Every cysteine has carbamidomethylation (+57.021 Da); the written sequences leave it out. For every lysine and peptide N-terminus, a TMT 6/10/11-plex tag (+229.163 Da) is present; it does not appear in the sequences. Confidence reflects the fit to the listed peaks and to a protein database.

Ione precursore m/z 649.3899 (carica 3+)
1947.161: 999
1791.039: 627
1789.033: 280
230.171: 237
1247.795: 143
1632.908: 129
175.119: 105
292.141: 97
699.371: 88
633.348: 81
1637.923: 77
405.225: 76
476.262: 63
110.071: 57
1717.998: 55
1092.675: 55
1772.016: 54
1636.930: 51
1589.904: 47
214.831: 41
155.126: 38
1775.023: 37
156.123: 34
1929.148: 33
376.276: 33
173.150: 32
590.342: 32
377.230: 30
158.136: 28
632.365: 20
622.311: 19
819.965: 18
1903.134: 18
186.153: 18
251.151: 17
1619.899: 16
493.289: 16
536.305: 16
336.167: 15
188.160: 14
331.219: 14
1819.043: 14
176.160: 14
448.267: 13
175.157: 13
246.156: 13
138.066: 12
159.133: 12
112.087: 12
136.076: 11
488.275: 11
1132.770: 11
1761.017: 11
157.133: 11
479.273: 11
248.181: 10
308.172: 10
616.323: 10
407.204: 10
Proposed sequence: TKSKDYCK
ID confidence: 0.90
Mods: only the fixed ones
Elemental formula: C75[13C]16H152N16[15N]4O23S
Calculated mass: 1945.1478 Da
Mass error: +0.0 ppm
Cleavages seen: 5 of 7
Protein's organism: Homo sapiens
Measured neutral mass: 1945.148 Da
Fragment matches: y(1) = 376.276; y(2) = 536.305; y(3) = 699.371; b(1) = 331.219; b(4) = 1132.770; b(5) = 1247.795; immonium Y = 136.076; tag ion = 230.171

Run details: The origin of the sample is Homo sapiens. Recorded for this sample: strain: iPSC line with NKX2-1 GFP and SFTPC tdTomato reporters; material: iPSC-derived alveolar epithelial type 2 cells; genotype: doxycycline-inducible KRAS G12D in AAVS1; extract: whole proteome; tmt mix: doxycycline vs vehicle. Protease used: trypsin. The spectra were recorded on Q Exactive HF-X. Multiply charged fragments may be listed at their singly charged m/z, since the data were charge-deconvoluted.